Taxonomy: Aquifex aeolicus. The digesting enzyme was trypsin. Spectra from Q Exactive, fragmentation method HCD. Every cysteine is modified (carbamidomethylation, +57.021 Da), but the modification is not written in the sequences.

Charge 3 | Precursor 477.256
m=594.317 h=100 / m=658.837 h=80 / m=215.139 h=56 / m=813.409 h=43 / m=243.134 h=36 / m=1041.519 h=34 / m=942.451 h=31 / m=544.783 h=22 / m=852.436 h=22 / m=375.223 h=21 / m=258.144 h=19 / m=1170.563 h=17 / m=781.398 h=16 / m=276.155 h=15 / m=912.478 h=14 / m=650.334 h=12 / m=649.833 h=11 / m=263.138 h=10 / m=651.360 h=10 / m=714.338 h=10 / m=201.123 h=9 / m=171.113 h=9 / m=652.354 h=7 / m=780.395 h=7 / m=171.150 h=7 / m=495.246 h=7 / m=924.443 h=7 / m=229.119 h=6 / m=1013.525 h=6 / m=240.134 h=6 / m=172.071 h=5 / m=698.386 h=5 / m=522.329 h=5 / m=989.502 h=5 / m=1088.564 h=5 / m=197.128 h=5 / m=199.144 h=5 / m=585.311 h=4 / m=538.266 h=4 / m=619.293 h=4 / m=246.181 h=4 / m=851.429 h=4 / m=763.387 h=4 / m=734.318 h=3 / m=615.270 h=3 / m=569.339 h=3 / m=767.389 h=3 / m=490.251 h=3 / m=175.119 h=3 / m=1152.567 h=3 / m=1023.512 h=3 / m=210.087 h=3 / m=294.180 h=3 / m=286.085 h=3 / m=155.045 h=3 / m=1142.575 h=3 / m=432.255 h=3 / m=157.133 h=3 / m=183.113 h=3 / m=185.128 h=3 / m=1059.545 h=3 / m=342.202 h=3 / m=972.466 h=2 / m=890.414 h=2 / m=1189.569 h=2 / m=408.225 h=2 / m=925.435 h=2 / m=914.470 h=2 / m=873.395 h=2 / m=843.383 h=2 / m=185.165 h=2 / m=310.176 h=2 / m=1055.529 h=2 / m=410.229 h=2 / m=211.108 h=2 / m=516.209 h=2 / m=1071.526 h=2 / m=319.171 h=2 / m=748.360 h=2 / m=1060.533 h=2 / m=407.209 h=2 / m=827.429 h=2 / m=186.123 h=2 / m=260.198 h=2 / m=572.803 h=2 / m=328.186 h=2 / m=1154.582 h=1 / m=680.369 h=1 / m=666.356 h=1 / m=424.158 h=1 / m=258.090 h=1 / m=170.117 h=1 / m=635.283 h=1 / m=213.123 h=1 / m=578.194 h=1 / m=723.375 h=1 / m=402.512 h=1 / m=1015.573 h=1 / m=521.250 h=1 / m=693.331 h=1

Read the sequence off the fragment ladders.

The precursor's neutral mass is 1428.746 Da, given m/z 477.256 and charge 3+.

y series, C-terminal residue first, counted from water plus a proton (19.018):
y2 276.155: +257.137 = maybe E + K, or R + T; order not shown
y3 375.223: +99.068 = V
y4 490.251: +115.028 = D
y5 619.293: +129.042 = E
y6 734.318: +115.025 = D
y7 890.414: +156.096 = R
y9 1088.564: +198.150 = maybe V + V
From the end of the y ladder to the whole peptide (MH+): 341.19 = an unresolved gap

b-ion series, N-terminus onward, starting at 1.007 (a proton):
b2 243.134: +242.127 = maybe E + L/I, or K + N; order not shown
b3 342.202: +99.068 = V
b? 1055.529: +713.327 = an unresolved gap
MH+ minus water minus the last b ion: 356.21 = an unresolved gap

So far the sequence reads [gap 242.127]V[gap 198.150]RDEDV[gap 257.137], with masses in place of the unread parts.

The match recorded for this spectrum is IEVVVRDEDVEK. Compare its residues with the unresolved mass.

Gap 242.127 -> IE (242.127)
Gap 198.150 -> VV (198.137)
Gap 257.137 -> EK (257.138)
The peptide's calculated mass is 1428.746 Da.

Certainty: 0.99
Peak annotations:
171.150 internal VV-CO
199.144 internal VV
201.123 internal EV-CO
211.108 internal EV-H2O
215.139 a2
229.119 internal EV
243.134 b2
258.144 y2-H2O
276.155 y2
310.176 internal EVV-H2O
328.186 internal EVV
342.202 b3
375.223 y3
490.251 y4
495.246 y8^2
522.329 b5-H2O
544.783 y9^2
585.311 y10-H2O^2
594.317 y10^2
619.293 y5
649.833 y11-H2O^2
650.334 y11-H2O^2+i
658.837 y11^2
734.318 y6
873.395 y7-NH3
890.414 y7
972.466 y8-NH3
1055.529 b9
1071.526 y9-NH3
1088.564 y9